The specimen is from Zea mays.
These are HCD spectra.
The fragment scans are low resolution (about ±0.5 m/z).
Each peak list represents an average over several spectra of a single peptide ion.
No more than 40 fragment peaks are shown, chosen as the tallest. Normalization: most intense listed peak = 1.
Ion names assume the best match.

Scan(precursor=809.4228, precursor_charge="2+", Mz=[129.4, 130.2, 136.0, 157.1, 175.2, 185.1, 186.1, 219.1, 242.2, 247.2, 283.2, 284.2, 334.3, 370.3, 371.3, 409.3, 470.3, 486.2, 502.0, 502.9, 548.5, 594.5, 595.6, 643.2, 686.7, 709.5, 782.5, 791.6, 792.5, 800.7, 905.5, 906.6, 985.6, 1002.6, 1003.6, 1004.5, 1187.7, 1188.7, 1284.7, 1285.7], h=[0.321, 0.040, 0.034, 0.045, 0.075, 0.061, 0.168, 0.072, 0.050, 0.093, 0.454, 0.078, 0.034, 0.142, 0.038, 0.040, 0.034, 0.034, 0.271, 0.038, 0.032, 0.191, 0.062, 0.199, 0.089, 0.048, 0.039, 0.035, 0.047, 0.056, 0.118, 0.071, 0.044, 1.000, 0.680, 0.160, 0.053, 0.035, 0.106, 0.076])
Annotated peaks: immonium Y at 136.0; y(1)-H2O at 157.1; y(1) at 175.2; a(2) at 219.1; b(2) at 247.2; b(3) at 334.3; b(5)-H2O at 470.3; y(9)++ at 502.0; y(5) or y(11)++ at 594.5; y(12)++ at 643.2; y(13)++ at 686.7; y(6) at 709.5; a(8) at 782.5; y(7)-NH3 at 791.6; b(8)-H2O at 792.5; p-H2O++ at 800.7; y(8) at 905.5; y(8) M+1 at 906.6; y(9)-NH3 at 985.6; y(9) at 1002.6; y(9) M+1 at 1003.6; y(12) at 1284.7; y(12) M+1 at 1285.7
Proposed peptides:
- VFSPGKPPVDYQGAR (99%)
Theoretical neutral mass: 1616.8311 Da